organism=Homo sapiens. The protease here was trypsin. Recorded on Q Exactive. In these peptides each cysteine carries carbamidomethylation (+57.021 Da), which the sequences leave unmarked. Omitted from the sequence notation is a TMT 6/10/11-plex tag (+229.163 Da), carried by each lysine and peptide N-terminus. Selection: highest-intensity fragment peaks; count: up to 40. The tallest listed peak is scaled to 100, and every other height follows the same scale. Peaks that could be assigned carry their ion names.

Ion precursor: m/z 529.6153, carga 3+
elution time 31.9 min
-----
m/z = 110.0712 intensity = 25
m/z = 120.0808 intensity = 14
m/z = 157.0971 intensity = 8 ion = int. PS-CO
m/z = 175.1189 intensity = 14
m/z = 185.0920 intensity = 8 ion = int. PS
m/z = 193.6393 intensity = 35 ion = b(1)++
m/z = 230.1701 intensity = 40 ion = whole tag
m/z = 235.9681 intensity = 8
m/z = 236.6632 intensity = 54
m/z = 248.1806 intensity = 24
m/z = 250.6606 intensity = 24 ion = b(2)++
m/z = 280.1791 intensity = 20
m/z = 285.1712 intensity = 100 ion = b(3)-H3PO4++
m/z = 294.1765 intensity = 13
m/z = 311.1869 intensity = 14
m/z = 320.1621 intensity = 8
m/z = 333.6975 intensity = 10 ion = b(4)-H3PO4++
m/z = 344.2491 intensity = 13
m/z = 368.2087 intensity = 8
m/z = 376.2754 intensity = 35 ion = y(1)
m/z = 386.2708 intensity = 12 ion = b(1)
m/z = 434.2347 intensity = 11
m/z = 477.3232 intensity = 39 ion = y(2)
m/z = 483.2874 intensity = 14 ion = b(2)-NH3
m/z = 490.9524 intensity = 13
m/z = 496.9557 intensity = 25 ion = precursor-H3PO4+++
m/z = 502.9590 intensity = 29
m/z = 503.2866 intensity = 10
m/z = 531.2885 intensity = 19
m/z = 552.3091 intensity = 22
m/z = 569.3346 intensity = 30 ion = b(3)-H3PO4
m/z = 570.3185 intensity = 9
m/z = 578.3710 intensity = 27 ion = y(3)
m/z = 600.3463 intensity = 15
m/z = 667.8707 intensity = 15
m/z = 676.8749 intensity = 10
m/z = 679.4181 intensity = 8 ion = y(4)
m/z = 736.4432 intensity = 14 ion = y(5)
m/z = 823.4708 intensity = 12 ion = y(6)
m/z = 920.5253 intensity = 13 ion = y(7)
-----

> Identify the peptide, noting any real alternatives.
RNS[Phospho]PSGTTTK
Probability correct: 99%

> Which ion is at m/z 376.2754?
Identity of m/z 376.2754: y(1) - the last residue (K), charge 1+.

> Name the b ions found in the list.
b1 and b2.